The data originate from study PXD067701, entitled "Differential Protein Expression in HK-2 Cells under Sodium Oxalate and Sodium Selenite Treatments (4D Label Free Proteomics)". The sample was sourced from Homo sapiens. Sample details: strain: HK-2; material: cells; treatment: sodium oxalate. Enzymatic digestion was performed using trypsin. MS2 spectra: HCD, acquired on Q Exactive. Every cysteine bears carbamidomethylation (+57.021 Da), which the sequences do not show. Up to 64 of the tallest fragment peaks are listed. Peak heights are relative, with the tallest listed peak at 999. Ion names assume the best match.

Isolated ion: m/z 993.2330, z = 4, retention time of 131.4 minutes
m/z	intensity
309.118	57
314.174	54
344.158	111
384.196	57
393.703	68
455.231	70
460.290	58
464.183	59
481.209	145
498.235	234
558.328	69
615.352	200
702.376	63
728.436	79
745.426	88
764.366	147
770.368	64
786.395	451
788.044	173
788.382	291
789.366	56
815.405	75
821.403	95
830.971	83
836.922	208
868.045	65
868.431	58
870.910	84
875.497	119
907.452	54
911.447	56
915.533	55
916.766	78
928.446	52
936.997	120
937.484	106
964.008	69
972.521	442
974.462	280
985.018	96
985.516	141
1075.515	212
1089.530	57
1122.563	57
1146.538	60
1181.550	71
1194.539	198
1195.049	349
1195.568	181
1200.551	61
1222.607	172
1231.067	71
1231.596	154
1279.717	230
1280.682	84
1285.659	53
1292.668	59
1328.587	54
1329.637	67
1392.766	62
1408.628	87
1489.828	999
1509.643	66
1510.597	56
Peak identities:
- 786.395: y6
- 393.703: y6 2+
- 974.462: y8 +GM
- 1075.515: y9 +T
- 1408.628: y12 +GEF
- 868.431: b15 2+
- 764.366: b20 3+
- 1181.550: b21 2+ +A
- 788.044: b21 3+
- 916.766: b25 3+
- 928.446: b16-NH3 2+
- 1222.607: b22-NH3 2+
- 788.382: b21 3+ 13C
Likeliest peptide: ERPEISPPSDFEHTIHVGFDAVTGEFTGMPEQWAR
Reliability: possible, 60%
Also possible: none
Precursor neutral mass: 3968.903 Da